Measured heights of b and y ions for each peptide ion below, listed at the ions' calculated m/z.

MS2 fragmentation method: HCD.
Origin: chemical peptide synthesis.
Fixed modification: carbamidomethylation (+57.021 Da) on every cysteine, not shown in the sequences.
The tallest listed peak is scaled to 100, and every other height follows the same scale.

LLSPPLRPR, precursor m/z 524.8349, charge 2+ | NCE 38
Masse 175.12, Int. 50 y1
Masse 227.18, Int. 36 b2
Masse 272.17, Int. 13 y2
Masse 314.21, Int. 6 b3
Masse 319.71, Int. 12 y5^2+
Masse 368.23, Int. 100 y6^2+
Masse 411.75, Int. 66 y7^2+
Masse 468.29, Int. 19 y8^2+
Masse 541.36, Int. 3 y4
Masse 621.40, Int. 36 b6
Masse 638.41, Int. 32 y5
Masse 735.46, Int. 39 y6
Masse 777.50, Int. 5 b7
Masse 822.49, Int. 33 y7
Masse 935.58, Int. 5 y8

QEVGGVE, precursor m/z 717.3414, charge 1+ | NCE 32
Masse 148.06, Int. 28 y1
Masse 258.11, Int. 100 b2
Masse 357.18, Int. 60 b3
Masse 460.24, Int. 22 y5
Masse 471.22, Int. 29 b5

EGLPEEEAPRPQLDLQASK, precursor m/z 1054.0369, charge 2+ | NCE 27
Masse 234.14, Int. 9 y2
Masse 305.18, Int. 18 y3
Masse 546.32, Int. 27 y5
Masse 904.46, Int. 100 y16^2+
Masse 961.00, Int. 9 y17^2+
Masse 989.52, Int. 18 y18^2+
Masse 1252.70, Int. 18 y11
Masse 1323.74, Int. 9 y12
Masse 1561.75, Int. 18 b14